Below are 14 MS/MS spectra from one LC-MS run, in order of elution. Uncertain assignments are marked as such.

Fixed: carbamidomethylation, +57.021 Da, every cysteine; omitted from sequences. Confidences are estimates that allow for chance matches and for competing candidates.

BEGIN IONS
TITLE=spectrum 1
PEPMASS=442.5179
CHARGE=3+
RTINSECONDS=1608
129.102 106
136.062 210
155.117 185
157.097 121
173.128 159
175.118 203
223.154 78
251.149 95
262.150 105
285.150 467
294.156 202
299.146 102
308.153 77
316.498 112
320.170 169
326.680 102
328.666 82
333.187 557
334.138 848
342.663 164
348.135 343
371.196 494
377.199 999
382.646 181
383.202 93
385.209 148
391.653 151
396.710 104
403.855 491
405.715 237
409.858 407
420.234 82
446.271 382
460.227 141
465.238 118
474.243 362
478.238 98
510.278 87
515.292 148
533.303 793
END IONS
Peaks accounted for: 175.118 [y1 +R], 262.150 [y2 +S], 333.187 [y3 +A], 446.271 [y4 +L], 533.303 [y5 +S], 515.292 [y5-H2O], 326.680 [y6-H2O^2+], 405.715 [y8-H3PO4^2+], 474.243 [y9-H3PO4^2+], 320.170 [b3-H3PO4], 348.135 [b6-H3PO4^2+], 391.653 [b7-H3PO4^2+], 409.858 [parent-H3PO4^3+]
Plausible peptides:
  S[+79.9663]LHS[+79.9663]AHSLASR - 85%
  S[+79.9663]LHSAHS[+79.9663]LASR - 10%

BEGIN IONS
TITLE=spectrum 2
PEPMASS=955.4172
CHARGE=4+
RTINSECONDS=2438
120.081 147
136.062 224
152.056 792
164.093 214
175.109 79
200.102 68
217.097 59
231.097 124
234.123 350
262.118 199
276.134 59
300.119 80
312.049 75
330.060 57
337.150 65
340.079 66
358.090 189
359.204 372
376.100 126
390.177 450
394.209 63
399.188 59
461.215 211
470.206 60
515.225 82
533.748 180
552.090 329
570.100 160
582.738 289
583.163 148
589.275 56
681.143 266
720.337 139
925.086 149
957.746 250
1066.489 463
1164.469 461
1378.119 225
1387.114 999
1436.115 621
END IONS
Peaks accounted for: 359.204 [y3 +PSR], 1164.469 [y10], 582.738 [y10^2+], 1436.115 [y26^2+], 957.746 [y26^3+], 262.118 [b2 +NF], 390.177 [b3 +Q], 461.215 [b4 +A], 1066.489 [y10-H3PO4], 533.748 [y10-H3PO4^2+], 1387.114 [y26-H3PO4^2+], 515.225 [b5-NH3], 234.123 [a2], 200.102 [QA internal], 231.097 [TE internal], 276.134 [FQ internal], 120.081 [immonium F]
Plausible peptides:
  NFQAATESVPNSGNIHNGSLEQTEEPETSSHS[+79.9663]PSR - 35%
  NFQAATESVPNSGNIHNGSLEQTEEPETSS[+79.9663]HSPSR - 10%
  NFQAATESVPNSGNIHNGSLEQTEEPETS[+79.9663]SHSPSR - 10%
  anything else - 45%

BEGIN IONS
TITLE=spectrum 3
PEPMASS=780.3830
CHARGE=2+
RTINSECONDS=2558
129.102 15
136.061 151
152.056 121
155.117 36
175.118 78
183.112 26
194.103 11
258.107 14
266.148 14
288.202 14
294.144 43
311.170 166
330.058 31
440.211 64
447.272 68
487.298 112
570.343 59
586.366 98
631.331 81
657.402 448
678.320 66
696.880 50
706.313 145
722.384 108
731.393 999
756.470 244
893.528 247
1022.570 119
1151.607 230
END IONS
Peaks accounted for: 175.118 [y1 +R], 288.202 [y2 +L], 487.298 [y4 +AQ], 586.366 [y5 +V], 657.402 [y6 +A], 756.470 [y7 +V], 893.528 [y8 +H], 447.272 [y8^2+], 1022.570 [y9 +E], 1151.607 [y10 +E], 696.880 [y12^2+ +LQ], 631.331 [y11-H2O^2+], 183.112 [b2-H3PO4], 311.170 [b3-H3PO4], 440.211 [b4-H3PO4], 706.313 [b6-H3PO4], 731.393 [parent-H3PO4^2+], 258.107 [QE internal]
Plausible peptides:
  S[+79.9663]LQEEHVAVAQLR - 99%

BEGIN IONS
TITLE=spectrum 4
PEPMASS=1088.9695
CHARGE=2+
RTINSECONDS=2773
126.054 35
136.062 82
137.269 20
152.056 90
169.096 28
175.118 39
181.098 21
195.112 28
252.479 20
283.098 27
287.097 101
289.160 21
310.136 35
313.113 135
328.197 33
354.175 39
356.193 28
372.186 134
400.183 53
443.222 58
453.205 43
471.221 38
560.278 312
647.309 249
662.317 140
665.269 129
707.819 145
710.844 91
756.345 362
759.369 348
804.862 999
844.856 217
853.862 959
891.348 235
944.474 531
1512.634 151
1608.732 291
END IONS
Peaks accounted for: 175.118 [y1 +R], 289.160 [y2 +N], 560.278 [y5 +PSS], 647.309 [y6 +S], 944.474 [y9 +PSL], 1512.634 [y14], 853.862 [y16^2+ +PP], 287.097 [b4], 400.183 [b5 +L], 471.221 [b6 +A], 707.819 [y14-H3PO4^2+], 756.345 [y15-H3PO4^2+], 1608.732 [y16-H3PO4], 804.862 [y16-H3PO4^2+], 844.856 [y16-H2O^2+], 453.205 [b6-H2O], 372.186 [a5], 443.222 [a6], 169.096 [AP internal], 195.112 [PP internal]
Plausible peptides:
  DGGGLAPPPGSCS[+79.9663]PSLSPSSNR - 75%
  DGGGLAPPPGS[+79.9663]CSPSLSPSSNR - 15%

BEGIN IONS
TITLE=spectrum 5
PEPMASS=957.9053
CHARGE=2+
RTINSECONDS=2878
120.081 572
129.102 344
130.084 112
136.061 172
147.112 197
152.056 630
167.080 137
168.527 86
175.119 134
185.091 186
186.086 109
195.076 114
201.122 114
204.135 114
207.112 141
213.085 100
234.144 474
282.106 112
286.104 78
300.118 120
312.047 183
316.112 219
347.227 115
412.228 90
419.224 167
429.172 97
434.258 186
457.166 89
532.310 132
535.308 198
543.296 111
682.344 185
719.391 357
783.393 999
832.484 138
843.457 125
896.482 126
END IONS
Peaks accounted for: 147.112 [y1 +K], 234.144 [y2 +S], 347.227 [y3 +L], 434.258 [y4 +S], 535.308 [y5 +T], 682.344 [y6 +M[+15.9949]], 783.393 [y7 +T], 896.482 [y8 +I], 129.102 [y1-H2O], 130.084 [y1-NH3], 719.391 [y7-CH4SO], 213.085 [b2-H2O], 300.118 [b3-H2O], 201.122 [SL internal], 120.081 [immonium F]
Plausible peptides:
  ETSFGSS[+79.9663]ENITM[+15.9949]TSLSK - 50%
  ETSFGS[+79.9663]SENITM[+15.9949]TSLSK - 30%
  ETS[+79.9663]FGSSENITM[+15.9949]TSLSK - 10%

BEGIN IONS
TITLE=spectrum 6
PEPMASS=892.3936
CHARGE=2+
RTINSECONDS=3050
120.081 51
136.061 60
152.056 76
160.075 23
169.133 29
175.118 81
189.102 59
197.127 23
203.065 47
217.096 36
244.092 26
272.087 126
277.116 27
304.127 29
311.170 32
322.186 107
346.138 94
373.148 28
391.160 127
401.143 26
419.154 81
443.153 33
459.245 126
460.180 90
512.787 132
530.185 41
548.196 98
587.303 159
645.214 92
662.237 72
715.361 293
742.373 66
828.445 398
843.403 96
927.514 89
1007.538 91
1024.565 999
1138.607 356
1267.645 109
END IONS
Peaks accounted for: 175.118 [y1 +R], 322.186 [y2 +F], 459.245 [y3 +H], 587.303 [y4 +Q], 715.361 [y5 +Q], 828.445 [y6 +L], 927.514 [y7 +V], 1024.565 [y8 +P], 512.787 [y8^2+], 1138.607 [y9 +N], 1267.645 [y10 +E], 203.065 [b2 +SD], 1007.538 [y8-NH3], 742.373 [y12-H3PO4^2+], 272.087 [b3-H3PO4], 419.154 [b4-H3PO4], 548.196 [b5-H3PO4], 662.237 [b6-H3PO4], 843.403 [parent-H3PO4^2+], 169.133 [PV-CO internal], 197.127 [PV internal], 244.092 [EN internal], 277.116 [FE internal], 311.170 [NPV internal], 373.148 [FEN-H2O internal], 391.160 [FEN internal], 120.081 [immonium F]
Plausible peptides:
  SDS[+79.9663]FENPVLQQHFR - 99%

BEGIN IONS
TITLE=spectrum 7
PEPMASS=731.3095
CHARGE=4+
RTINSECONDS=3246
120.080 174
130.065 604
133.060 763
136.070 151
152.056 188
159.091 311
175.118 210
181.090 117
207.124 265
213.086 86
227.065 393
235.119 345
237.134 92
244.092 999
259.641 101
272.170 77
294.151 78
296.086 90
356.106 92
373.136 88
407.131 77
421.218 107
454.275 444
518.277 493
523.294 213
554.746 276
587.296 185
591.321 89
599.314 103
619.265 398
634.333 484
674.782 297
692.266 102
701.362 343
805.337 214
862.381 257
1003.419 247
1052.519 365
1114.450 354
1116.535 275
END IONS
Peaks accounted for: 175.118 [y1 +R], 421.218 [y3 +VM[+15.9949]], 518.277 [y4 +P], 259.641 [y4^2+], 244.092 [b2 +DQ], 373.136 [b3 +E], 805.337 [b13^2+], 454.275 [y4-CH4SO], 587.296 [y5-H3PO4], 294.151 [y5-H3PO4^2+], 1116.535 [y10-H3PO4], 227.065 [b2-NH3], 356.106 [b3-NH3], 120.080 [immonium F], 159.091 [immonium W]
Plausible peptides:
  DQEPDVHYDFEPHVSANAWS[+79.9663]PVM[+15.9949]R - 90%

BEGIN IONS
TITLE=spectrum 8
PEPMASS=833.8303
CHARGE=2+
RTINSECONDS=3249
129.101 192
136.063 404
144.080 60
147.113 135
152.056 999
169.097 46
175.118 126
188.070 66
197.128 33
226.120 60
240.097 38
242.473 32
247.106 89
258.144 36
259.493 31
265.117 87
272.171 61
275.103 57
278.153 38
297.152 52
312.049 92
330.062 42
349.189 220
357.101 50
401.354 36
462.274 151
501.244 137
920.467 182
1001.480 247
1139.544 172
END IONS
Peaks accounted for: 147.113 [y1 +K], 278.153 [y2 +M], 349.189 [y3 +A], 462.274 [y4 +I], 920.467 [y8], 129.101 [y1-H2O], 275.103 [b2-H2O], 265.117 [a2]
Plausible peptides:
  EYDS[+79.9663]GDTDEIIAMK - 85%
  anything else - 15%

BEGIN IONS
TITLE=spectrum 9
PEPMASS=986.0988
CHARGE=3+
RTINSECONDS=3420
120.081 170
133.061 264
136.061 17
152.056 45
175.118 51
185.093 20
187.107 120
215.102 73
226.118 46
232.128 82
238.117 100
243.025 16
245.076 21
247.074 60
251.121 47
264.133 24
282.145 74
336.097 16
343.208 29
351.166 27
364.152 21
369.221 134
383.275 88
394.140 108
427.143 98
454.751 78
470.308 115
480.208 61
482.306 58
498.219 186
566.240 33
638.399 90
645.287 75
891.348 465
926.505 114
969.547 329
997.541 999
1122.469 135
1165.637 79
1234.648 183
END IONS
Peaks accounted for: 133.061 [y1 +N], 232.128 [y2 +V], 1122.469 [y10], 383.275 [b3 +RLL], 470.308 [b4 +S], 638.399 [b6 +PA], 926.505 [b10], 997.541 [b11 +A], 1165.637 [b13 +PA], 215.102 [y2-NH3], 454.751 [b10-H2O^2+], 1234.648 [b14-H3PO4], 969.547 [a11], 185.093 [SP internal], 226.118 [PAG internal], 247.074 [MD internal], 264.133 [SPP-H2O internal], 282.145 [SPP internal], 336.097 [PAS[+79.9663] internal], 364.152 [SEF internal], 394.140 [FMD internal], 498.219 [PPSSE internal], 645.287 [PPSSEF internal], 120.081 [immonium F]
Plausible peptides:
  RLLSPAGSSGAPAS[+79.9663]PACSSPPSSEFMDVN - 65%
  RLLSPAGSSGAPASPACSS[+79.9663]PPSSEFMDVN - 20%
  anything else - 15%

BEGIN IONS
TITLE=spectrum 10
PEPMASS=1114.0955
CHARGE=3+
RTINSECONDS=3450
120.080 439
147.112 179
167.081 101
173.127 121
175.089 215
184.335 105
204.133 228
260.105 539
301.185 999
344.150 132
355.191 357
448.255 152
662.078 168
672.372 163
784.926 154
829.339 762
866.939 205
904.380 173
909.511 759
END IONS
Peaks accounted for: 147.112 [y1 +K], 204.133 [y2 +G], 301.185 [y3 +P], 448.255 [y4 +F], 829.339 [y13^2+], 260.105 [b3 +MAG], 175.089 [a2], 120.080 [immonium F]
Plausible peptides:
  MAGFDGSAWDEEEEEPPDHQY[+79.9663]YNDFPGK - 30%
  MAGFDGSAWDEEEEEPPDHQYY[+79.9663]NDFPGK - 25%
  anything else - 45%

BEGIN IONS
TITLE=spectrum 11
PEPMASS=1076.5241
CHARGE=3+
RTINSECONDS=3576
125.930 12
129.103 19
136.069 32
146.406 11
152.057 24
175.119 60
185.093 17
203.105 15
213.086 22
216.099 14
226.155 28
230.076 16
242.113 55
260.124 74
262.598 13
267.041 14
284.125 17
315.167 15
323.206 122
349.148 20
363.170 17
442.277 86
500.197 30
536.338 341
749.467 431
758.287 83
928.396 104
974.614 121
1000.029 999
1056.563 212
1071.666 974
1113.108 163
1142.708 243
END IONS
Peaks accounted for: 175.119 [y1 +R], 442.277 [y4 +PGI], 749.467 [y7 +PPL], 974.614 [y9 +PK], 1071.666 [y10 +P], 536.338 [y10^2+], 1142.708 [y11 +A], 1000.029 [y19^2+], 1056.563 [y20^2+ +L], 1113.108 [y21^2+ +L], 203.105 [b2 +TT], 260.124 [b3 +G], 185.093 [b2-H2O], 242.113 [b3-H2O], 213.086 [PD internal], 216.099 [SQ internal], 226.155 [PK internal], 284.125 [PDA internal], 323.206 [PPK internal], 500.197 [PDATD internal]
Plausible peptides:
  TTGMSQS[+79.9663]TELLPDATDEEVAPPKPPLPGIR - 40%
  TTGMS[+79.9663]QSTELLPDATDEEVAPPKPPLPGIR - 35%
  TTGMSQST[+79.9663]ELLPDATDEEVAPPKPPLPGIR - 10%

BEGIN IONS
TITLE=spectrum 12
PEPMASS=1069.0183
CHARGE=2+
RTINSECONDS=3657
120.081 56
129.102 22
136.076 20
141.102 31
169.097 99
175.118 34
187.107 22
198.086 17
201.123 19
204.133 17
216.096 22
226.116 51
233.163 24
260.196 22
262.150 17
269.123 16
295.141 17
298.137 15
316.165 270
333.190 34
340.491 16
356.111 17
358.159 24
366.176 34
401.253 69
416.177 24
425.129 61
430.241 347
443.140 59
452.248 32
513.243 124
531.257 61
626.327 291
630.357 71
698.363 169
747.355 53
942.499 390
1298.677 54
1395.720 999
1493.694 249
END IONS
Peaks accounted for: 175.118 [y1 +R], 262.150 [y2 +S], 333.190 [y3 +A], 430.241 [y4 +P], 630.357 [y6 +SL], 942.499 [y9 +PQS], 1493.694 [y14], 747.355 [y14^2+], 216.096 [b3 +GGT], 531.257 [b6 +PAF], 316.165 [y3-NH3], 1298.677 [y13-H3PO4], 1395.720 [y14-H3PO4], 698.363 [y14-H3PO4^2+], 198.086 [b3-H2O], 295.141 [b4-H2O], 366.176 [b5-H2O], 513.243 [b6-H2O], 626.327 [b7-H2O], 141.102 [PA-CO internal], 169.097 [PA internal], 201.123 [SL internal], 226.116 [PQ internal], 120.081 [immonium F]
Plausible peptides:
  GGTPAFLPSSLS[+79.9663]PQSSLPASR - 70%
  GGTPAFLPSS[+79.9663]LSPQSSLPASR - 15%
  GGTPAFLPS[+79.9663]SLSPQSSLPASR - 15%

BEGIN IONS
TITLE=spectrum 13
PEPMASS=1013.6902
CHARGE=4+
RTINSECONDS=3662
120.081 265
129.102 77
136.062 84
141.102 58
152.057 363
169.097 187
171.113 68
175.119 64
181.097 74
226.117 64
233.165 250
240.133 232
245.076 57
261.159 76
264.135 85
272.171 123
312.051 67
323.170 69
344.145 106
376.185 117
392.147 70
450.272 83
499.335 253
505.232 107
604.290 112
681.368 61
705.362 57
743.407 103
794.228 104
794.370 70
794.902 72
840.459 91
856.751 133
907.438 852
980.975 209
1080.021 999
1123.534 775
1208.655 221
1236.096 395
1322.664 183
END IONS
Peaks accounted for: 175.119 [y1 +R], 272.171 [y2 +P], 499.335 [y4 +KV], 743.407 [y6 +ED], 1322.664 [y11], 907.438 [y16^2+], 980.975 [y17^2+ +F], 1080.021 [y19^2+ +PT], 1123.534 [y20^2+ +S], 1236.096 [y22^2+ +PQ], 856.751 [y23^3+ +P], 261.159 [b2 +IF], 376.185 [b3 +D], 505.232 [b4 +E], 604.290 [b5 +V], 233.165 [a2], 226.117 [PQ internal], 245.076 [DE internal], 323.170 [PPQ internal], 344.145 [DEV internal], 392.147 [FDE internal], 120.081 [immonium F]
Plausible peptides:
  IFDEVM[+15.9949]GCFSDS[+79.9663]PPQSPTFPEAGHTSLYDEDKVPR - 70%
  IFDEVM[+15.9949]GCFS[+79.9663]DSPPQSPTFPEAGHTSLYDEDKVPR - 20%

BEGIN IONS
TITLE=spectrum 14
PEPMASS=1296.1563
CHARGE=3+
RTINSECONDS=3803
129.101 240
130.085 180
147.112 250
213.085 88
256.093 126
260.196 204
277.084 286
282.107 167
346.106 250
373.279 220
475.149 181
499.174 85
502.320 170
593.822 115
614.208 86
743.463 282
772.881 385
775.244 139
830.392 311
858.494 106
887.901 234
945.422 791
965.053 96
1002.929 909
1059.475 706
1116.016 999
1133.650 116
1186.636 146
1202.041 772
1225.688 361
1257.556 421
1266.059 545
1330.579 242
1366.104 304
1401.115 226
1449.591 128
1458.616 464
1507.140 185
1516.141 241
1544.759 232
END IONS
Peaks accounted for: 147.112 [y1 +K], 260.196 [y2 +I], 373.279 [y3 +L], 502.320 [y4 +E], 743.463 [y6 +QL], 858.494 [y7 +D], 1186.636 [y10 +RGD], 593.822 [y10^2+], 1544.759 [y13 +NED], 772.881 [y13^2+], 830.392 [y14^2+ +D], 887.901 [y15^2+ +D], 945.422 [y16^2+ +D], 1002.929 [y17^2+ +D], 1059.475 [y18^2+ +L], 1116.016 [y19^2+ +L], 1202.041 [y21^2+ +GD], 277.084 [b2 +M[+15.9949]E], 129.101 [y1-H2O], 130.085 [y1-NH3], 1257.556 [y22-H2O^2+], 1401.115 [y25-H3PO4^2+], 1458.616 [y26-H3PO4^2+], 1516.141 [y27-H3PO4^2+], 213.085 [b2-CH4SO], 346.106 [b3-H3PO4], 475.149 [b4-H3PO4], 775.244 [b8-H3PO4]
Plausible peptides:
  M[+15.9949]ES[+79.9663]EGGADDS[+79.9663]AEEGDLLDDDDNEDRGDDQLELIK - 99%

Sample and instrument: Sample species: Homo sapiens. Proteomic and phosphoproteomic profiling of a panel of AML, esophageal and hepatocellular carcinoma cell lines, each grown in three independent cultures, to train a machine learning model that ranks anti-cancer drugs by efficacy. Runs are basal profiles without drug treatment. Sample details: material: cancer cell line. The proteins had been digested by trypsin. Spectra from Q Exactive Plus.